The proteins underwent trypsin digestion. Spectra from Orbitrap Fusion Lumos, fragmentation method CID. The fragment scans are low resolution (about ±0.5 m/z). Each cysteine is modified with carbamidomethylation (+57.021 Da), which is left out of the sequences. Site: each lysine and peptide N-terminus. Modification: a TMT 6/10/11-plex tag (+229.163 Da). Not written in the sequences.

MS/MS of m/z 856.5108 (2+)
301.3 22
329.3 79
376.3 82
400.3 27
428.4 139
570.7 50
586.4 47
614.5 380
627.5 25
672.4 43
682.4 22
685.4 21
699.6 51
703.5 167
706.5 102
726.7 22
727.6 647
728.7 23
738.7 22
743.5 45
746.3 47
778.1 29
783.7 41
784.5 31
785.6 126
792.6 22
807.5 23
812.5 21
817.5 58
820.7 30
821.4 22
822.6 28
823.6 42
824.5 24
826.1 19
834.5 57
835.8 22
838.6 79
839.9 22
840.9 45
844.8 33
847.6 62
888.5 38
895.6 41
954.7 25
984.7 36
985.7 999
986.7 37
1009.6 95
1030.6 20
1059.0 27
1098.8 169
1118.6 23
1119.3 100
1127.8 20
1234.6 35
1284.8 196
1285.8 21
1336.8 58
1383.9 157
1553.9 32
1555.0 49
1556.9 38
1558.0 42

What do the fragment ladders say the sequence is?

The 2+ precursor ion, m/z 856.5108, has neutral mass 1711.007 Da.

y ladder as read from the C-terminus, with water plus a proton (19.018) as the base:
y1 376.3: +357.3 = K(+229.16)
y? 703.5: +327.2 = a gap of unknown composition
y? 817.5: +114.0 = N
y? 888.5: +71.0 = A
y? 985.7: +97.2 = P
y? 1098.8: +113.1 = L/I
y? 1284.8: +186.0 = W
y? 1383.9: +99.1 = V
Remainder from the last y ion to MH+: 328.1 = V with the terminal +229.16

b series, N-terminal residue first, counted from a proton (1.007):
b1 329.3: +328.3 = V with the terminal +229.16
b2 428.4: +99.1 = V
b3 614.5: +186.1 = W
b4 727.6: +113.1 = L/I
b6 895.6: +168.0 = a gap that could be A + P
b7 1009.6: +114.0 = N
b? 1336.8: +327.2 = a gap of unknown composition
Last b ion to whole peptide (MH+, less water): 357.2 = K(+229.16)

That gives VVWLPAN[327.2]K; these steps do not settle the rest. I and L are not distinguished.

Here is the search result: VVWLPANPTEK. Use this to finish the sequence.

PTE accounts for the 327.2 gap (calc. 327.143).
Whole peptide: calculated 1711.007 Da, measured 1711.007.

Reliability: 0.99
Ion assignments:
mz,ion
301.3,a1
329.3,b1
376.3,y1
400.3,a2
428.4,b2
586.4,a3
614.5,b3
685.4,y4-H2O
699.6,a4
703.5,y4
727.6,b4
728.7,b4 M+1
817.5,y5
847.6,parent-H2O 2+
888.5,y6
895.6,b6
985.7,y7
986.7,y7 M+1
1009.6,b7
1098.8,y8
1284.8,y9
1285.8,y9 M+1
1336.8,b10
1383.9,y10